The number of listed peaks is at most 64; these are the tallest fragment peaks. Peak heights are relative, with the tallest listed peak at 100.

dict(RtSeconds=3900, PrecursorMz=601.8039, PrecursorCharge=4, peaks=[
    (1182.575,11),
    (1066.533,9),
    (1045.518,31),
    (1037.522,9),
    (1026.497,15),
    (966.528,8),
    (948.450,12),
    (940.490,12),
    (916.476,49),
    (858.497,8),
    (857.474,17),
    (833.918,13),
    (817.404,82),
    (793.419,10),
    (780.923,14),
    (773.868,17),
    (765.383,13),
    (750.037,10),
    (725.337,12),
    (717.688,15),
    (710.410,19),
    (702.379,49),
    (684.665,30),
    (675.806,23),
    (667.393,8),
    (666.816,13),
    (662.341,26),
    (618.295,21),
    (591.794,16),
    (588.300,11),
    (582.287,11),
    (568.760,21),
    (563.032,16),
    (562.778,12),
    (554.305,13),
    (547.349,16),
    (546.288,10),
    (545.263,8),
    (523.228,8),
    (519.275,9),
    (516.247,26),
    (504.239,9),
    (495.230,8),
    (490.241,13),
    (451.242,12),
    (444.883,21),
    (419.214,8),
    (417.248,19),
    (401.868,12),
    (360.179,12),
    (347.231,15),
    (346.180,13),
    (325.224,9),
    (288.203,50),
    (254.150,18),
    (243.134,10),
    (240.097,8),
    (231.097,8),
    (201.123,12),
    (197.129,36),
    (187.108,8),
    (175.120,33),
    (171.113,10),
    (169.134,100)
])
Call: GVPVGVNDHLSFHEVDVGEELR
Probability: 99%
Formula: C105H162N30O35; Theoretical neutral mass: 2403.1819 Da; Precursor error: +1.9 ppm; Share of listed intensity explained: 57%; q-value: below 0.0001; From protein: arsenite-transporting ATPase (MXAN_4294, Q1D4F4); Location: 60-81; Precursor neutral mass: 2403.186 Da
Matched peaks: 175.120 y1 | 288.203 y2 | 417.248 y3 | 546.288 y4 | 702.379 y6 | 817.404 y7 | 916.476 y8 | 1045.518 y9 | 1182.575 y10 | 591.794 y10^2 | 765.383 y13^2 | 833.918 y14^2 | 948.450 y16^2 | 1026.497 y18^2 | 684.665 y18^3 | 717.688 y19^3 | 750.037 y20^3 | 562.778 y20^4 | 254.150 b3 | 169.134 internal VP-CO | 197.129 internal VP | 201.123 internal LS | 243.134 internal EL | 582.287 internal PVGVND | 563.032 y20^4 M+1

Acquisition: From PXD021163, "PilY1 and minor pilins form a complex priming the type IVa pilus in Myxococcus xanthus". Species sampled: Myxococcus xanthus DK 1622. Experimental condition: strain: DK1622 derivative. Digestion protease: trypsin. Which instrument? Q Exactive.